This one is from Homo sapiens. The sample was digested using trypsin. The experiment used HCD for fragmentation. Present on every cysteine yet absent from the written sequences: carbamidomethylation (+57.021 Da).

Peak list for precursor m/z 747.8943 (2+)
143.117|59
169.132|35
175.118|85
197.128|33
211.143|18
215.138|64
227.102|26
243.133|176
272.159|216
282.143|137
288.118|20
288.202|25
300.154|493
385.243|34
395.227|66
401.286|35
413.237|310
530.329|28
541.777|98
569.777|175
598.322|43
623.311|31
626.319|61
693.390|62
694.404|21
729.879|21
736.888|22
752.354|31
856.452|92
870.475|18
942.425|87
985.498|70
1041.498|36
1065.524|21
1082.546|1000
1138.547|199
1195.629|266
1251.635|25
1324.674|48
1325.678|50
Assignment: [Acetyl]-KELPEYYELIR (secure)
Molecular formula: C70H107N15O21; Calculated mass: 1493.7766 Da; Mass error: -1.7 ppm; Cleavages seen: 10 of 10; Observed mass: 1493.774 Da; Stretches of unproven order: none
Ions assigned: 1082.55 is y8; 300.15 is b2; 413.24 is b3; 1195.63 is y9; 272.16 is a2; 243.13 is int. EL; 282.14 is b2-H2O; 541.78 is y8(2+); 856.45 is y6; 175.12 is y1; 985.50 is y7; 395.23 is b3-H2O; 215.14 is int. EL-CO; 693.39 is y5; 143.12 is a1; 1325.68 is y10 isotope; 1324.67 is y10; 598.32 is y9(2+); 401.29 is y3; 385.24 is a3; 530.33 is y4; 227.10 is int. PE; 288.20 is y2; 1065.52 is y8-NH3; 211.14 is int. LP